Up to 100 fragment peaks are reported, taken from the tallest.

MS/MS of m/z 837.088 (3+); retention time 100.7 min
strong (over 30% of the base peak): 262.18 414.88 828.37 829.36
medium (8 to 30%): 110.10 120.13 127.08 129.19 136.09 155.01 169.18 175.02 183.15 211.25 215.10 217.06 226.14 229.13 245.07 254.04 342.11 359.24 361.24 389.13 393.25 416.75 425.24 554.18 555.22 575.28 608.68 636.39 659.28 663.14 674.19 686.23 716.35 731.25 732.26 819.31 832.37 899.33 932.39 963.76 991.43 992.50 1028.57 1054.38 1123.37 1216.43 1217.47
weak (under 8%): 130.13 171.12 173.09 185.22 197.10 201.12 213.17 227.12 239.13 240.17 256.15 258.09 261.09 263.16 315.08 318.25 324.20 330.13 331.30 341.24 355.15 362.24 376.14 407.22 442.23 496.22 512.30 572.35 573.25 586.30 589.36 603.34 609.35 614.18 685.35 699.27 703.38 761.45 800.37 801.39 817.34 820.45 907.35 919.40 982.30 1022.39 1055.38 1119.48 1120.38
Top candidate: FNMPIITFIDTPGAYPGVGAEE(me)R (likely, 75%); or FNMPIITFIDTPGAYPGVGAE(me)ER (long shot, 15%)
These differ only in where the modification sits.
Observed mass: 2508.242 Da
Ions assigned, assuming the first: 175.02 is y1 | 318.25 is y2 | 575.28 is y5 | 674.19 is y6 | 731.25 is y7 | 828.37 is y8 | 414.88 is y8²⁺ | 991.43 is y9 | 496.22 is y9²⁺ | 1119.48 is y11 | 1216.43 is y12 | 608.68 is y12²⁺ | 659.28 is y13²⁺ | 262.18 is b2 | 393.25 is b3 | 603.34 is b5 | 716.35 is b6 | 817.34 is b7 | 245.07 is b2-NH3 | 376.14 is b3-NH3 | 586.30 is b5-NH3 | 699.27 is b6-NH3 | 800.37 is b7-NH3 | 832.37 is b15-H2O²⁺ | 120.13 is imm F | 136.09 is imm Y | 732.26 is y7 M+1 | 829.36 is y8 M+1 | 992.50 is y9 M+1 | 1217.47 is y12 M+1

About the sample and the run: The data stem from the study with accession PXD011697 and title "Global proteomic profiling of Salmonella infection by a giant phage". The sample derives from Salmonella phage SPN3US. Conditions of this sample: material: cells; medium: M9CA medium with glucose. The sample was digested using trypsin. Acquisition instrument: Orbitrap Fusion Lumos. Fragment m/z values are accurate only to about 0.5.